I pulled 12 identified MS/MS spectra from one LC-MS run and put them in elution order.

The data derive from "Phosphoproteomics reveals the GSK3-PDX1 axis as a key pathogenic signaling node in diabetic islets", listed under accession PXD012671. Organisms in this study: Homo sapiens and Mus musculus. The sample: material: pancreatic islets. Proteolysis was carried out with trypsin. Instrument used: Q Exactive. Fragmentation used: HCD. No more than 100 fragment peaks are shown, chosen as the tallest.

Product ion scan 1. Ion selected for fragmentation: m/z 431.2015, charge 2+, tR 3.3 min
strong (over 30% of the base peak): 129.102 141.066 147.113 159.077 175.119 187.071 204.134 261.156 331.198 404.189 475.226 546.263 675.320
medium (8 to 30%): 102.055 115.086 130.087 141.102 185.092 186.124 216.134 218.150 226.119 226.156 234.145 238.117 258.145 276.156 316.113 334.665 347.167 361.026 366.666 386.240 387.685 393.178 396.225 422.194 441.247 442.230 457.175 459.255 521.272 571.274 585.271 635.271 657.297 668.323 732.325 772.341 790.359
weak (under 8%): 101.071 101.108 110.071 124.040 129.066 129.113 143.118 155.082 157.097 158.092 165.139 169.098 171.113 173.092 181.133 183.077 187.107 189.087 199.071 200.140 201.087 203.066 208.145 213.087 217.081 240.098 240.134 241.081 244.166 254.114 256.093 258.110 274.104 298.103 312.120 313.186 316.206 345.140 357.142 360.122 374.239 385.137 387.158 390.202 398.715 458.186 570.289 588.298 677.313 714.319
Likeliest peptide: ADSEQPSK
Certainty: 99%
Runners-up: none
Calculated monoisotopic mass: 860.3876 Da
Matched peaks: imm Q = 101.07; imm K = 101.11; imm E = 102.06; y1-H2O = 129.10; y1-NH3 = 130.09; y1 = 147.11; a2 = 159.08; b2 = 187.07; y2-H2O = 216.13; y2 = 234.15; b3-H2O = 256.09; b3 = 274.10; y3-H2O = 313.19; y3 = 331.20; internal-SEQ = 345.14; b4-H2O = 385.14; prec-H2O²⁺ = 422.19; y4-H2O = 441.25; y4-NH3 = 442.23; y4 = 459.26; y5-H2O = 570.29; y5-NH3 = 571.27; y5 = 588.30; y7-H2O = 772.34; y7 = 790.36
Looks chimeric with: GEEAAGGDR/2 at m/z 431.19, with y1 = 175.12; b3 = 316.11; y3 = 347.17; y4 = 404.19; b5 = 458.19; y5 = 475.23; y6 = 546.26

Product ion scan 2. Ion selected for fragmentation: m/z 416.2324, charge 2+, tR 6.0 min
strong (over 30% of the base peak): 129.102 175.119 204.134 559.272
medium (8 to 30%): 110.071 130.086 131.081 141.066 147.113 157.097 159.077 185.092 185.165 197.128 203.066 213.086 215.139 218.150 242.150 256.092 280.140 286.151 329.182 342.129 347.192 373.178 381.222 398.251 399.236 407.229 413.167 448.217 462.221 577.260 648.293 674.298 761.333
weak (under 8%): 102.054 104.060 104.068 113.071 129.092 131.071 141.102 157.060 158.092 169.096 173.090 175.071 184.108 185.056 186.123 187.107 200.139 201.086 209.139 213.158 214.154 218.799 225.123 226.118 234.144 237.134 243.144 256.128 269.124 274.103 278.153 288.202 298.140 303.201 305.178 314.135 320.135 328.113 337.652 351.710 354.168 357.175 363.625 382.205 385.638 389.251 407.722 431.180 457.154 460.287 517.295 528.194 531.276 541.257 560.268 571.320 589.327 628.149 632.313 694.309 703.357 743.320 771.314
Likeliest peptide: KNLEEAK
Certainty: 90%
Runners-up: none
Calculated monoisotopic mass: 830.4498 Da
Matched peaks: imm E = 102.05; y1-H2O = 129.10; y1-NH3 = 130.09; y1 = 147.11; y2-H2O = 200.14; y2 = 218.15; b2-NH3 = 226.12; b2 = 243.14; y3-H2O = 329.18; y3 = 347.19; prec-H2O²⁺ = 407.23; prec-NH3²⁺ = 407.72; y5 = 589.33; y6 = 703.36

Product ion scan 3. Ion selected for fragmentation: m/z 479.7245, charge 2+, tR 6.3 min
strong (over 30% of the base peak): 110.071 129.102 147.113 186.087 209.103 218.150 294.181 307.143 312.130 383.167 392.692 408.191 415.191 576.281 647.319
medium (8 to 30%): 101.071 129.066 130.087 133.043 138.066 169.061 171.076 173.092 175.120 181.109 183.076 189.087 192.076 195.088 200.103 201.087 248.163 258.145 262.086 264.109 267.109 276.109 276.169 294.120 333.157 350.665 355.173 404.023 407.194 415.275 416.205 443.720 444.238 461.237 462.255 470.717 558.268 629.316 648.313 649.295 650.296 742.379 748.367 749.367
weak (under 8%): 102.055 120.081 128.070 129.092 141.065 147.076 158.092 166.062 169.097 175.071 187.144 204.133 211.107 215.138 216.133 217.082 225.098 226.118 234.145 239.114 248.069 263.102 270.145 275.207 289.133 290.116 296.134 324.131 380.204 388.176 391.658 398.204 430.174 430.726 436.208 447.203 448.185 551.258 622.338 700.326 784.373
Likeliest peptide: SSHAPATC(cam)K
Certainty: 99%
Runners-up: none
Calculated monoisotopic mass: 957.4338 Da
Matched peaks: imm H = 110.07; y1-H2O = 129.10; y1-NH3 = 130.09; imm C(cam) = 133.04; a2 = 147.08; y1 = 147.11; b2 = 175.07; internal-PAT = 270.15; y2-H2O = 289.13; y2-NH3 = 290.12; b3-H2O = 294.12; internal-SHA = 296.13; y2 = 307.14; b3 = 312.13; a4 = 355.17; b4 = 383.17; y7²⁺ = 392.69; y3 = 408.19; internal-PATC(cam) = 430.17; y8²⁺ = 436.21; prec-H2O²⁺ = 470.72; b6 = 551.26; y5-H2O = 558.27; y5 = 576.28; y6 = 647.32; y7 = 784.37

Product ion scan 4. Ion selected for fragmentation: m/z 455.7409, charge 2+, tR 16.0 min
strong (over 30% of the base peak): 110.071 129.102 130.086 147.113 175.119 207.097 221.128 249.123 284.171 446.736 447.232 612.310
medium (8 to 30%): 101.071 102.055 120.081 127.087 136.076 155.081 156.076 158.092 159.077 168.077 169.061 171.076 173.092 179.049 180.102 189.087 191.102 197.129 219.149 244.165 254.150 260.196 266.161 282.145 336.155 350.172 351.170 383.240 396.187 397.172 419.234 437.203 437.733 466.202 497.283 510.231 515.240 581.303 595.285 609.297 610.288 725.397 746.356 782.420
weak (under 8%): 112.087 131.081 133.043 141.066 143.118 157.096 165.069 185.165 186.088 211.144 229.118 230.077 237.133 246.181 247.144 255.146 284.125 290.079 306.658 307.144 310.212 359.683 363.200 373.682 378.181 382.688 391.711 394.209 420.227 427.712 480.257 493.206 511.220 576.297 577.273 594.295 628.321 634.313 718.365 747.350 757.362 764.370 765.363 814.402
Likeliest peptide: QGLDNVHK
Certainty: 99%
Runners-up: none
Calculated monoisotopic mass: 909.4668 Da
Matched peaks: a1 = 101.07; imm H = 110.07; y1-H2O = 129.10; y1-NH3 = 130.09; y1 = 147.11; a2 = 158.09; b2-H2O = 168.08; b2-NH3 = 169.06; b2 = 186.09; internal-LD = 229.12; internal-DN = 230.08; internal-VH = 237.13; y2-H2O = 266.16; b3-NH3 = 282.15; y2 = 284.17; y5²⁺ = 306.66; y6²⁺ = 363.20; b7-H2O²⁺ = 373.68; b7²⁺ = 382.69; y3 = 383.24; y7²⁺ = 391.71; b4-H2O = 396.19; b4-NH3 = 397.17; prec-H2O²⁺ = 446.74; prec-NH3²⁺ = 447.23; internal-DNVH = 466.20; y4-NH3 = 480.26; y4 = 497.28; b5-H2O = 510.23; b5-NH3 = 511.22; y5-H2O = 594.30; y5-NH3 = 595.29; b6-H2O = 609.30; b6-NH3 = 610.29; y5 = 612.31; y6 = 725.40; b7-H2O = 746.36; b7 = 764.37; y7 = 782.42

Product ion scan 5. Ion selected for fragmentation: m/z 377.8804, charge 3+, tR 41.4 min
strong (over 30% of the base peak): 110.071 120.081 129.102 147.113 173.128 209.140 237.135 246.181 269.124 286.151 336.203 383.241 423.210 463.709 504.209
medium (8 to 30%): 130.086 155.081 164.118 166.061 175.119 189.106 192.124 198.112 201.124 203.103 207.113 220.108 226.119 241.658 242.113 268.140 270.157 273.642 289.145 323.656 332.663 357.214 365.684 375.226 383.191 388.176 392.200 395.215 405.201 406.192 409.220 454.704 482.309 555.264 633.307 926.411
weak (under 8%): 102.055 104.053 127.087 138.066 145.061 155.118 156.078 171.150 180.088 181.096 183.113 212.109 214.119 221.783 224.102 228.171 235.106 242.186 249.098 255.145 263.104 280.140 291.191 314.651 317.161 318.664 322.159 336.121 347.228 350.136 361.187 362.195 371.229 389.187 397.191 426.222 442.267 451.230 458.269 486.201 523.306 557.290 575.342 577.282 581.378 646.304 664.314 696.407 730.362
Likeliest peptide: KLEADSLEVK
Certainty: 90%
Runners-up: none
Calculated monoisotopic mass: 1130.6183 Da
Matched peaks: imm E = 102.06; y1-H2O = 129.10; y1-NH3 = 130.09; y1 = 147.11; y2-H2O = 228.17; b2 = 242.19; y2 = 246.18; y3-H2O = 357.21; b3 = 371.23; y3 = 375.23; b4 = 442.27; b5 = 557.29; y5 = 575.34
Looks chimeric with: ERHPGSFDVVHVK/4 at m/z 377.45, with b2 = 286.15; y3 = 383.24; b3 = 423.21; y4 = 482.31; b5 = 577.28; y5 = 581.38; b6 = 664.31; y6 = 696.41; b8 = 926.41

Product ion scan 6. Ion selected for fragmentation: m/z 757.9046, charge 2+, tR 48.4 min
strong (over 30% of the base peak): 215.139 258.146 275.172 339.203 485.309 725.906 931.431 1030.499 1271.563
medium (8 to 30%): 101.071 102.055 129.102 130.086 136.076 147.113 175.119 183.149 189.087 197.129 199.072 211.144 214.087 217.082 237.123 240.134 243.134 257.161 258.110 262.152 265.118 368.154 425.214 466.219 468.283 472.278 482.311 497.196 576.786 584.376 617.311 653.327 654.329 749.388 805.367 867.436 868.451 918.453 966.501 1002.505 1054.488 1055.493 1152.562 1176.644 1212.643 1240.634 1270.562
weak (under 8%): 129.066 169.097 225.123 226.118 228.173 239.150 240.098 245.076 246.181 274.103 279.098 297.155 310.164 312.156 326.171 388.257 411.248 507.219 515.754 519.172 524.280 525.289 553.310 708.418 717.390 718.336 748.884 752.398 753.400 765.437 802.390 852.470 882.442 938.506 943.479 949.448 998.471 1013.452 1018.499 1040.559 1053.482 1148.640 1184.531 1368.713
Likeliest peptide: RVM(ox)VDANEVPIQK
Certainty: 99%
Runners-up: none
Calculated monoisotopic mass: 1513.7923 Da
Matched peaks: imm Q = 101.07; imm E = 102.06; y1-H2O = 129.10; y1-NH3 = 130.09; y1 = 147.11; b2-NH3 = 239.15; y2-H2O = 257.16; y2-NH3 = 258.15; y2 = 275.17; internal-EVP = 326.17; internal-PIQ = 339.20; y3 = 388.26; b8²⁺ = 466.22; y4-NH3 = 468.28; y4 = 485.31; b9²⁺ = 515.75; b5-CH4SO = 553.31; y5 = 584.38; b5 = 617.31; prec-CH4SO²⁺ = 725.91; prec-NH3²⁺ = 749.39; b7 = 802.39; b8-CH4SO = 867.44; b8 = 931.43; b9-CH4SO = 966.50; a9 = 1002.51; b9 = 1030.50; b11-CH4SO = 1176.64; a11 = 1212.64; b11 = 1240.63
Looks chimeric with: EISEGDEVEVYSR/2 at m/z 756.35, with y1 = 175.12; b2 = 243.13; y2 = 262.15; y3 = 425.21; y4 = 524.28; y5 = 653.33; y6 = 752.40; y9 = 1053.48

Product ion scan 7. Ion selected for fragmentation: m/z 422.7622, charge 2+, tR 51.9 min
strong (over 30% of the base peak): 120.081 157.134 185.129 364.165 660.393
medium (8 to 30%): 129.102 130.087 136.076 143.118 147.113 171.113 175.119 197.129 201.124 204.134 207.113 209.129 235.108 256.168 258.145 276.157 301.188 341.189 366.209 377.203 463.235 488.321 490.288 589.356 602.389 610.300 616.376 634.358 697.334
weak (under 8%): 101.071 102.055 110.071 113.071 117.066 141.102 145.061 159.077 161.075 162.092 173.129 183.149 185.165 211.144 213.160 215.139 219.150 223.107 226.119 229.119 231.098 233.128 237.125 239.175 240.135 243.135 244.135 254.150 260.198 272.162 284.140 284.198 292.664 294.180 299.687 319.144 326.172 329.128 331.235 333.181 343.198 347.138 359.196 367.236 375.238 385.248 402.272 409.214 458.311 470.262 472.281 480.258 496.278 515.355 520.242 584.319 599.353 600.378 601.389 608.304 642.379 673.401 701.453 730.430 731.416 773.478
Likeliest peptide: ALAVLTEK
Certainty: 99%
Runners-up: none
Calculated monoisotopic mass: 843.5066 Da
Matched peaks: imm E = 102.06; y1-H2O = 129.10; y1-NH3 = 130.09; y1 = 147.11; a2 = 157.13; b2 = 185.13; b3 = 256.17; y2-H2O = 258.15; y2 = 276.16; internal-LAV = 284.20; y3-H2O = 359.20; y3 = 377.20; internal-AVLT = 385.25; y4-H2O = 472.28; y4 = 490.29; y5 = 589.36; y6-H2O = 642.38; y6 = 660.39; y7 = 773.48

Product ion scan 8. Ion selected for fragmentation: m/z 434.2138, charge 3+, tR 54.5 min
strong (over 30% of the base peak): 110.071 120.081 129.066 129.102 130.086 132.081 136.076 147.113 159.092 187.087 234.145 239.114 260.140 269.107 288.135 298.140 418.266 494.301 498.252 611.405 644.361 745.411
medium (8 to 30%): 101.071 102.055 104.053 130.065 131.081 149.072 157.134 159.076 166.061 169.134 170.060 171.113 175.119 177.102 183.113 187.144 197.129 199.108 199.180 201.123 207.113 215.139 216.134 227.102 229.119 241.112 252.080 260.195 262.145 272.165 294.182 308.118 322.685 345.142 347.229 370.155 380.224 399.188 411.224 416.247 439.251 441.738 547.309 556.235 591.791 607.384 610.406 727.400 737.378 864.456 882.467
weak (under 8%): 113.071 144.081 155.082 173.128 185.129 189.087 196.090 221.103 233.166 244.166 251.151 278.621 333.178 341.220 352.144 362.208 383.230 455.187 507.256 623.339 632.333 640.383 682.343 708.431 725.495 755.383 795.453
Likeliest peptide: TWMHTPEALSK
Certainty: 90%
Runners-up: none
Calculated monoisotopic mass: 1299.6282 Da
Matched peaks: imm E = 102.06; imm M = 104.05; imm H = 110.07; y1-H2O = 129.10; y1-NH3 = 130.09; y1 = 147.11; imm W = 159.09; y4-NH3²⁺ = 201.12; y2-H2O = 216.13; y2 = 234.15; a2 = 260.14; b4²⁺ = 278.62; b2 = 288.14; internal-PEA = 298.14; y6²⁺ = 322.69; y3 = 347.23; internal-MHT-H2O = 352.14; internal-MHT = 370.16; internal-TPEA = 399.19; internal-PEAL = 411.22; y4 = 418.27; y8²⁺ = 441.74; internal-WMH = 455.19; y9-H2O²⁺ = 498.25; y9²⁺ = 507.26; y5 = 547.31; b4 = 556.24; y10-NH3²⁺ = 591.79; y6 = 644.36; y7-H2O = 727.40; y7 = 745.41; y8-H2O = 864.46; y8 = 882.47

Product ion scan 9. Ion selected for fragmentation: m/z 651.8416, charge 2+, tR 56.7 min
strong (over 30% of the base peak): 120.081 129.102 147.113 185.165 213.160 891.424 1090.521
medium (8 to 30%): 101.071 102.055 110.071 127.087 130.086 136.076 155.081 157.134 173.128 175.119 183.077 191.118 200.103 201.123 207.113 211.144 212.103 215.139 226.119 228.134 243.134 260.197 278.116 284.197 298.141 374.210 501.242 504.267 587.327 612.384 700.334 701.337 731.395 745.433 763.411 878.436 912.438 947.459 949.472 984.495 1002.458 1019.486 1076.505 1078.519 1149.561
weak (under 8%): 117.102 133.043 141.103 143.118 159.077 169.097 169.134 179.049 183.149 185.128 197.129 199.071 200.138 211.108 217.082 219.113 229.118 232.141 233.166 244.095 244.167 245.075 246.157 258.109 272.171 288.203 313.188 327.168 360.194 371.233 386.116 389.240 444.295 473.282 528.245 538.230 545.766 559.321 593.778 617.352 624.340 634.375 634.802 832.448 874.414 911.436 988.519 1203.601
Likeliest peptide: VLAQC(cam)NIDELK
Certainty: 99%
Runners-up: none
Calculated monoisotopic mass: 1301.6649 Da
Matched peaks: imm Q = 101.07; imm E = 102.06; y1-H2O = 129.10; y1-NH3 = 130.09; imm C(cam) = 133.04; y1 = 147.11; a2 = 185.17; b2 = 213.16; y2 = 260.20; b3 = 284.20; internal-LAQ = 313.19; y3-H2O = 371.23; y3 = 389.24; y8-H2O²⁺ = 501.24; y4 = 504.27; y9²⁺ = 545.77; y5 = 617.35; y6 = 731.40; y7 = 891.42; y8-NH3 = 1002.46; y8 = 1019.49; y9 = 1090.52; y10 = 1203.60

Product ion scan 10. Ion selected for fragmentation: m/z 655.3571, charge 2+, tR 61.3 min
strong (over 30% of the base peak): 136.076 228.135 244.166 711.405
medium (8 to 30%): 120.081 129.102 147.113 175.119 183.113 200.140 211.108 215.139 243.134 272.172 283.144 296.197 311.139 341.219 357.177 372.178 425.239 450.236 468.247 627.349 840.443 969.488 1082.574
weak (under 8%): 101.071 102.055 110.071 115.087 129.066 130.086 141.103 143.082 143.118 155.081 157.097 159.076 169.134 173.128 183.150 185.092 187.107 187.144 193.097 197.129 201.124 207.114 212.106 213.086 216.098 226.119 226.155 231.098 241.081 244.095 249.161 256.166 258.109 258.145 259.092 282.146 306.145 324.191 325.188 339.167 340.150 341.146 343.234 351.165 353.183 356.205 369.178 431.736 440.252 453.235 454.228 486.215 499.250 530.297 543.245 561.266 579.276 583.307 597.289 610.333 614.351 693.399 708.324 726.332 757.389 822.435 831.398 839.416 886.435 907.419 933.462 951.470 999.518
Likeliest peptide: LNLEEPPSSVPK
Certainty: 99%
Runners-up: none
Calculated monoisotopic mass: 1308.6925 Da
Matched peaks: imm E = 102.06; y1-H2O = 129.10; y1-NH3 = 130.09; y1 = 147.11; a2 = 200.14; b2-NH3 = 211.11; y2-H2O = 226.16; b2 = 228.14; y2 = 244.17; internal-PPS = 282.15; b3-NH3 = 324.19; internal-NLE-H2O = 339.17; b3 = 341.22; y3 = 343.23; y7²⁺ = 356.21; internal-NLE = 357.18; internal-PPSS = 369.18; internal-LEE = 372.18; b4-NH3 = 453.24; internal-PPSSV = 468.25; y6 = 614.35; y7-H2O = 693.40; y7 = 711.41; y8-H2O = 822.44; y8 = 840.44; y9-H2O = 951.47; y9 = 969.49; y10 = 1082.57

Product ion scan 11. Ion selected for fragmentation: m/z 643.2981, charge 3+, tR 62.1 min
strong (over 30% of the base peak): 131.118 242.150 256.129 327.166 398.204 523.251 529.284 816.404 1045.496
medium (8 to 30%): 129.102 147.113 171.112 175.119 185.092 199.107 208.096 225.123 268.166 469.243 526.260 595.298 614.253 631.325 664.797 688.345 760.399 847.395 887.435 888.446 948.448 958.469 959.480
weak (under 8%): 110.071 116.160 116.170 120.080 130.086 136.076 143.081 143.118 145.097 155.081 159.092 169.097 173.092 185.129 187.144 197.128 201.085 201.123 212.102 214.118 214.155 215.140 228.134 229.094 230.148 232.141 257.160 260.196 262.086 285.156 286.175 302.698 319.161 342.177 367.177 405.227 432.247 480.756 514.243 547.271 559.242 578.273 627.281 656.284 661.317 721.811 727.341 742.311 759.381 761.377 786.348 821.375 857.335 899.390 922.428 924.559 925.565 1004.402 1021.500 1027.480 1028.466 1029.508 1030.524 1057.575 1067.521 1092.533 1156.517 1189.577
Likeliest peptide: ATLAENPNLFDDHEEGR
Certainty: 90%
Runners-up: none
Calculated monoisotopic mass: 1926.8708 Da
Matched peaks: imm H = 110.07; imm F = 120.08; a2 = 145.10; b2-H2O = 155.08; b2 = 173.09; y1 = 175.12; y2 = 232.14; b3-H2O = 268.17; b3 = 286.18; y9²⁺ = 559.24; y5 = 627.28; y11-NH3²⁺ = 656.28; y11²⁺ = 664.80; y12²⁺ = 721.81; y6 = 742.31; y13²⁺ = 786.35; y7 = 857.34; y8 = 1004.40

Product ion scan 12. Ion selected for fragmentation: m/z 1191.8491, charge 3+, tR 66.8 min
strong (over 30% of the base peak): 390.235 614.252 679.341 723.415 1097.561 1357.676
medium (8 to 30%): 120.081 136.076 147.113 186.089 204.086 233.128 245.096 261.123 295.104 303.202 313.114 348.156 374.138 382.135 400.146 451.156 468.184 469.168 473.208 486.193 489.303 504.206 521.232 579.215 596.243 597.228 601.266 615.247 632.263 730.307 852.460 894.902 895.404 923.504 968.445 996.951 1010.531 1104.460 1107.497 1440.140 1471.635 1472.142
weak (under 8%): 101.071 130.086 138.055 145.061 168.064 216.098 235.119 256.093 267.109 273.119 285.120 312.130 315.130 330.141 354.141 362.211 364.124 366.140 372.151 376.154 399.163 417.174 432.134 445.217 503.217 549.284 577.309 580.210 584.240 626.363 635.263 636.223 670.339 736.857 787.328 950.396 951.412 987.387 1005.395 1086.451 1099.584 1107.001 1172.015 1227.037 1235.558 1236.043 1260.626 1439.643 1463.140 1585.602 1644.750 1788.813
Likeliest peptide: QGSGSSQPM(ox)EVQEGYGFGSGDDPYSSAEPHVSGVK
Certainty: 99%
Runners-up: none
Calculated monoisotopic mass: 3572.5274 Da
Matched peaks: a1 = 101.07; imm F = 120.08; y1-NH3 = 130.09; imm Y = 136.08; internal-GS = 145.06; y1 = 147.11; b2 = 186.09; internal-SQ = 216.10; internal-PY-CO = 233.13; internal-PH = 235.12; internal-PM(ox) = 245.10; b3-NH3 = 256.09; internal-PY = 261.12; b3 = 273.12; y3 = 303.20; b4-H2O = 312.13; b4-NH3 = 313.11; internal-QEG = 315.13; b4 = 330.14; internal-PYS = 348.16; y7²⁺ = 362.21; internal-PM(ox)E = 374.14; internal-M(ox)EV = 376.15; y4 = 390.24; b5-H2O = 399.16; b5-NH3 = 400.15; b5 = 417.17; internal-PM(ox)EV = 473.21; b6-H2O = 486.19; y5 = 489.30; b6 = 504.21; y11²⁺ = 549.28; internal-PHVSGV = 577.31; internal-PM(ox)EVQ = 601.27; b7-H2O = 614.25; y6 = 626.36; b7 = 632.26; y13-H2O²⁺ = 670.34; y13²⁺ = 679.34; y7 = 723.42; internal-PM(ox)EVQE = 730.31; y14²⁺ = 736.86; y8 = 852.46; y18²⁺ = 894.90; y18²⁺ isotope = 895.40; y9 = 923.50; y19²⁺ = 968.45; b10-H2O = 987.39; y20²⁺ = 996.95; b10 = 1005.40; y10 = 1010.53; b11-H2O = 1086.45; y11 = 1097.56; b11 = 1104.46; y22²⁺ = 1107.00; y22²⁺ isotope = 1107.50; y24-NH3²⁺ = 1227.04; y24²⁺ = 1235.56; y12 = 1260.63; y13 = 1357.68; y28-CH4SO²⁺ = 1439.64; y28-CH4SO²⁺ isotope = 1440.14; y28-NH3²⁺ = 1463.14; y28²⁺ = 1471.64; y28²⁺ isotope = 1472.14; y16 = 1644.75; y18 = 1788.81